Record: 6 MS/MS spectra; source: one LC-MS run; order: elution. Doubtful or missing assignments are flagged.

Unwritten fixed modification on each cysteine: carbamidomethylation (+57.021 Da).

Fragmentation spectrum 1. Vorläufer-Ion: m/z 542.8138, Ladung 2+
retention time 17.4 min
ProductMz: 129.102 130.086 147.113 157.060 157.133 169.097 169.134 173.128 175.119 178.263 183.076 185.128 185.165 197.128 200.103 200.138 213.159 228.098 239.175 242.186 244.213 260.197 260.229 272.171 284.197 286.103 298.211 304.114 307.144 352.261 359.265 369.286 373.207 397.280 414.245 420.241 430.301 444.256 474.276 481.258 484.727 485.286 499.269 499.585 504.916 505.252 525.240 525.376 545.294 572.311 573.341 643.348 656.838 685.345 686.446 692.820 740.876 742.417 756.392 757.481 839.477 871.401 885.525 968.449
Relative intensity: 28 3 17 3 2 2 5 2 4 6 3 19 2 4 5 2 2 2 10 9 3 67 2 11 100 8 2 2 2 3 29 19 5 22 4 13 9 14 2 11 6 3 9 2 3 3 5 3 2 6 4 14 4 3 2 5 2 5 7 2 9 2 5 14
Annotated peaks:
175.12  y1
474.28  y3
573.34  y4
885.53  y7
200.10  b2
183.08  b2-NH3
Possible peptides:
* AQQALVQK[+43.0058]R (possible)

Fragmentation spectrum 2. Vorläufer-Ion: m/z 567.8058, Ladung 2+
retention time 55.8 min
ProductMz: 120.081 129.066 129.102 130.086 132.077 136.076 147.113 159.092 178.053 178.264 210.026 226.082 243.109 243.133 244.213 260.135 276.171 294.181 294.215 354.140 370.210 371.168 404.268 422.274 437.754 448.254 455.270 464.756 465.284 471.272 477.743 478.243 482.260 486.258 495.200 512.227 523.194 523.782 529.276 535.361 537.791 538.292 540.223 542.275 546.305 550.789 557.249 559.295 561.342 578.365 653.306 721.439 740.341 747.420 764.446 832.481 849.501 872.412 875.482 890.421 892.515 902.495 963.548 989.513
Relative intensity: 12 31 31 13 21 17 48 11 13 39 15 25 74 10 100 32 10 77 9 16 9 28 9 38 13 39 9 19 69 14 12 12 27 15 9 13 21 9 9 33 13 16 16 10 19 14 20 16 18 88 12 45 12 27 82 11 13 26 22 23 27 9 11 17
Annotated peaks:
147.11  y1
294.18  y2
465.28  y3
578.37  y4
764.45  y5
129.07  b2
243.11  b3
371.17  b4
557.25  b5
129.10  y1-H2O
130.09  y1-NH3
276.17  y2-H2O
448.25  y3-NH3
561.34  y4-NH3
747.42  y5-NH3
875.48  y6-NH3
989.51  y7-NH3
226.08  b3-NH3
354.14  b4-NH3
540.22  b5-NH3
653.31  b6-NH3
559.30  p-NH3^2+
471.27  WIK[+43.0058] internal
542.28  NQWI internal
120.08  immonium F
159.09  immonium W
Possible peptides:
* GANQWIK[+43.0058]FK (probable)
Modifications: carbamylation on K7; Mass error: -1.0 ppm; Residues whose order the peaks leave open: G1-A2

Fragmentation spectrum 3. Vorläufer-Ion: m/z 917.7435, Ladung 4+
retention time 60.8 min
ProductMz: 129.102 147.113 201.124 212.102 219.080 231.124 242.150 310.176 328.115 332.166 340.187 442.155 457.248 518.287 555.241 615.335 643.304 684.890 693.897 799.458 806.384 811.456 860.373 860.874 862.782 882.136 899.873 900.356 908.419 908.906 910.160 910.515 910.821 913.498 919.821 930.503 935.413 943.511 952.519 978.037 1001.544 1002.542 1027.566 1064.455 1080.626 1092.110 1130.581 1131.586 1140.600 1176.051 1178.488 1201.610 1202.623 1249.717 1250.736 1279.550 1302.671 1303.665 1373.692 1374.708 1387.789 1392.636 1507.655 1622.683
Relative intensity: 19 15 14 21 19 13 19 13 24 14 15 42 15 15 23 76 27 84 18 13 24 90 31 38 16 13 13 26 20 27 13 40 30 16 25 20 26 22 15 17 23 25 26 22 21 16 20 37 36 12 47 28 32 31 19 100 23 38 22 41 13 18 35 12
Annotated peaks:
147.11  y1
518.29  y4
615.34  y5
811.46  y7
910.52  y8
1080.63  y10
1140.60  y20^2+
882.14  y23^3+
919.82  y24^3+
1249.72  b11
693.90  b12^2+
978.04  b17^2+
1027.57  b18^2+
862.78  b22^3+
952.52  b25^3+
129.10  y1-H2O
1131.59  y20-H2O^2+
684.89  b12-H2O^2+
201.12  a2
340.19  PLE internal
Possible peptides:
* DIDVVRPNIVKHPLTQEVKECDGIVPVPLEEK selected as M+2 (probable)
Modifications: only the fixed ones; Residues whose order the peaks leave open: D1-N8, V10-K11, P13-E17, K19-D22, G23-I24, P26-V27, L29-E31

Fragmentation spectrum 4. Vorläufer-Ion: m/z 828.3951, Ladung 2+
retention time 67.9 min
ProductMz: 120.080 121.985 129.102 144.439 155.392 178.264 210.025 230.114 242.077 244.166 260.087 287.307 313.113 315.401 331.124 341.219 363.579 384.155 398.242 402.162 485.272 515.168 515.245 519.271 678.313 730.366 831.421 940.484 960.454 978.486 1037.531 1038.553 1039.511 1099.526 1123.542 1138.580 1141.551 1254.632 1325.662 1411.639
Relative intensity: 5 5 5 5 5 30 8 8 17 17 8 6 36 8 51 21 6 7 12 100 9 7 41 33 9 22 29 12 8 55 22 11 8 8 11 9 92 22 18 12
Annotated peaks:
244.17  y2
341.22  y3
398.24  y4
485.27  y5
730.37  y8
831.42  y9
978.49  y10
1141.55  y11
1254.63  y12
1325.66  y13
260.09  b2
331.12  b3
402.16  b4
515.25  b5
678.31  b6
129.10  y1-H2O
1123.54  y11-H2O
242.08  b2-H2O
313.11  b3-H2O
384.16  b4-H2O
230.11  SAA internal
120.08  immonium F
Possible peptides:
* [+43.0058]-ESAAIYFTSGTSGPPK (probable)
Modifications: carbamylation on the N-terminus; Mass error: -5.0 ppm; Residues whose order the peaks leave open: E1-S2, S9-T11, P15-K16

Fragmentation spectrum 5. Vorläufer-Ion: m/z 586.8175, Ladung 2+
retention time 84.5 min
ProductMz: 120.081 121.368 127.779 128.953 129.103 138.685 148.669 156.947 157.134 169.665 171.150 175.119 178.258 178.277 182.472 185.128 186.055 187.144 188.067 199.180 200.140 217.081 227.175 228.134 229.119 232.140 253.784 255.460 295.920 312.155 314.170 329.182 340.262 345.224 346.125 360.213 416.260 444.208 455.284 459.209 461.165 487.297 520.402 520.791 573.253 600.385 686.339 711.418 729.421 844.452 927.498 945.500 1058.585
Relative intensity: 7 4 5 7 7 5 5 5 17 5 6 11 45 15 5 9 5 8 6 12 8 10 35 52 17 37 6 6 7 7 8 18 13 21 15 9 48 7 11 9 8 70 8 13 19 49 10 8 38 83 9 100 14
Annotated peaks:
175.12  y1
232.14  y2
345.22  y3
416.26  y4
487.30  y5
600.39  y6
729.42  y7
844.45  y8
945.50  y9
1058.59  y10
228.13  b2
329.18  b3
444.21  b4
573.25  b5
686.34  b6
711.42  y7-H2O
927.50  y9-H2O
520.79  y10-H2O^2+
200.14  a2
157.13  LA-CO internal
185.13  LA internal
217.08  TD internal
314.17  ELA internal
346.13  TDE internal
459.21  LTDE internal
Possible peptides:
* [+43.0058]-ALTDELAALGR (probable)
Modifications: carbamylation on the N-terminus; Mass error: +0.6 ppm; Residues whose order the peaks leave open: none

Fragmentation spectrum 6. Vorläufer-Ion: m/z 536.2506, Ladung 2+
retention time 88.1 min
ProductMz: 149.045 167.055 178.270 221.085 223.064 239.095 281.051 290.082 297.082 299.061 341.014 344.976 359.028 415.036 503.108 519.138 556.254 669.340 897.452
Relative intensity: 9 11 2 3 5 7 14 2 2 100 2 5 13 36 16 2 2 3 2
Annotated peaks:
556.25  y4
669.34  y5
897.45  y7
290.08  b2
Possible peptides:
* [+43.0058]-MDILSYMR (possible)

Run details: The biological source of the sample is Mus musculus. Experimental condition: material: kidney; time: adult; extract: 80S ribosome (monosome) proteins. The enzyme used for digestion was trypsin. The instrument was Orbitrap Fusion Lumos, and the fragmentation method was HCD.